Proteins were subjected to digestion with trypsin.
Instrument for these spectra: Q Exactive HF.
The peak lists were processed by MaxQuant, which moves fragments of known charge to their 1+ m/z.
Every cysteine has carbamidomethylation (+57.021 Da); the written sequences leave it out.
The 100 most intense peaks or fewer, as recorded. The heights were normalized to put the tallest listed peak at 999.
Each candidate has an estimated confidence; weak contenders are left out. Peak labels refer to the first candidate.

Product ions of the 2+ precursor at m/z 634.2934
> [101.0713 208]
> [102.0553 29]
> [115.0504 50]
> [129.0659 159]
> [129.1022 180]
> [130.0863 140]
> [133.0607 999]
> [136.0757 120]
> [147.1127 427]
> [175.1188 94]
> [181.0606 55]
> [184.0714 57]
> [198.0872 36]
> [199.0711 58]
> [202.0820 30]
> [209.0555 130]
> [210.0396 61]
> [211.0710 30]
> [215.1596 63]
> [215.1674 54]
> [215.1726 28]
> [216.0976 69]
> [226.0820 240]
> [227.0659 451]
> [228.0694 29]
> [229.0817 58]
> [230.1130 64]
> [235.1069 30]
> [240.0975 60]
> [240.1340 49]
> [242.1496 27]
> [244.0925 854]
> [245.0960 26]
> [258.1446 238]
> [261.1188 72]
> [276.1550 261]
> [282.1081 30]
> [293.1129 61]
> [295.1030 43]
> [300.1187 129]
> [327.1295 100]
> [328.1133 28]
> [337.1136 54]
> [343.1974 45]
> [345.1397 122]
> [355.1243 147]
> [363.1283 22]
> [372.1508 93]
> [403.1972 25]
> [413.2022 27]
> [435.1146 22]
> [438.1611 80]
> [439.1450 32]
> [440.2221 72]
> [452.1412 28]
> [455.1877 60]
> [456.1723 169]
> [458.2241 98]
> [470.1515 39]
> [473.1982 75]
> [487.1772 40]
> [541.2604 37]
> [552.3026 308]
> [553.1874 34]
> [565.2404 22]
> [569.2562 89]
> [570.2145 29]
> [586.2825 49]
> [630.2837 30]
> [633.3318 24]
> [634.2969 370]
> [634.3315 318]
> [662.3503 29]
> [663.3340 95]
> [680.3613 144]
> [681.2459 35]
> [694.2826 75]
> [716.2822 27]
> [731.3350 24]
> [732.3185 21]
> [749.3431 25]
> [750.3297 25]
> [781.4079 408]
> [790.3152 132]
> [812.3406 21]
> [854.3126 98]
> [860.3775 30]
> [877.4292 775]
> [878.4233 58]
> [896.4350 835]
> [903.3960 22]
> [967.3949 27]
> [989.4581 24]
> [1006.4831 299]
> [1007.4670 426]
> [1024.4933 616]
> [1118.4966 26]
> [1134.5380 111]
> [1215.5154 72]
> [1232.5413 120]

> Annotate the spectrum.
b2 244.09, y7 896.44, y8 1024.49, b2-NH3 227.07, y1 147.11, y8-NH3 1007.47, y6 781.41, p(2+) 634.30, y4 552.30, y8-H2O 1006.48, y2 276.16, b2-H2O 226.08, y2-H2O 258.14, immonium Q 101.07, y1-H2O 129.10, b3-NH3 355.12, y5 680.36, y1-NH3 130.09, int. QDT 345.14, immonium Y 136.08, y9-H2O 1134.54, int. QDT-H2O 327.13, int. DTQI 458.22, y5-NH3 663.33, b3 372.15, int. QQDT 473.20, a2 216.10, int. TQ 230.11, int. YE 293.11, int. TQI 343.20, b4 487.18, b4-NH3 470.15, b5-H2O 570.21, y5-H2O 662.35, b2-NH3+i 228.07, immonium E 102.06, int. QI 242.15, b6 716.28, b2+i 245.10, b7-NH3 812.34

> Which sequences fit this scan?
DQQDTQIYEK
Certainty: 99%

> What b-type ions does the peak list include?
b2, b3, b4 and b6.